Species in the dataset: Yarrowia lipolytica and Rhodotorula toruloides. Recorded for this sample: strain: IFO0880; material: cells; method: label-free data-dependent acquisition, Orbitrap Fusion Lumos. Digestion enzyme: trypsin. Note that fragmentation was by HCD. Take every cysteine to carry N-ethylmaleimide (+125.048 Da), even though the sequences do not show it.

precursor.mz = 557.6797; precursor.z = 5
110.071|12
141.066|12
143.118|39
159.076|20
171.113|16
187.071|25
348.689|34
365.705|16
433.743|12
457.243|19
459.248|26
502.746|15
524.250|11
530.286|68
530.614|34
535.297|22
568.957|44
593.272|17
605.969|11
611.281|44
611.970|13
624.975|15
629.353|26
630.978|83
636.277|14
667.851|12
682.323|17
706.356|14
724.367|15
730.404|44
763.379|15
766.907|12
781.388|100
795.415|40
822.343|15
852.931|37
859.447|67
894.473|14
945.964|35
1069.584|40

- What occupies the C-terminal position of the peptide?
  Arginine (R).

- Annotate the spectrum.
  m/z 459.248: y(3)
m/z 530.286: y(4)
m/z 629.353: y(5)
m/z 730.404: y(6)
m/z 365.705: y(6)++
m/z 859.447: y(7)
m/z 1069.584: y(9)
m/z 535.297: y(9)++
m/z 667.851: y(11)++
m/z 766.907: y(13)++
m/z 795.415: y(14)++
m/z 530.614: y(14)+++
m/z 852.931: y(15)++
m/z 568.957: y(15)+++
m/z 611.970: y(16)+++
m/z 945.964: y(17)++
m/z 630.978: y(17)+++
m/z 171.113: b(2)
m/z 524.250: b(5)
m/z 611.281: b(6)
m/z 724.367: b(7)
m/z 781.388: b(8)
m/z 894.473: b(9)
m/z 593.272: b(6)-H2O
m/z 706.356: b(7)-H2O
m/z 763.379: b(8)-H2O
m/z 143.118: a(2)
m/z 159.076: GE-CO internal
m/z 187.071: GE internal
m/z 110.071: imm(H)

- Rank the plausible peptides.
  #1 VATHDSIGLGEDGPTHQPIETVAHFR (confident)

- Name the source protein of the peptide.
  Transketolase (AAT19DRAFT_15631, A0A2T0A7S1, Rhodotorula toruloides), residues 469 to 494 (other genes whose proteins hold it: 3).

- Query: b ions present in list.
  b2, b5, b6, b7, b8 and b9.

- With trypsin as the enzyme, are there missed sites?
  The peptide contains none.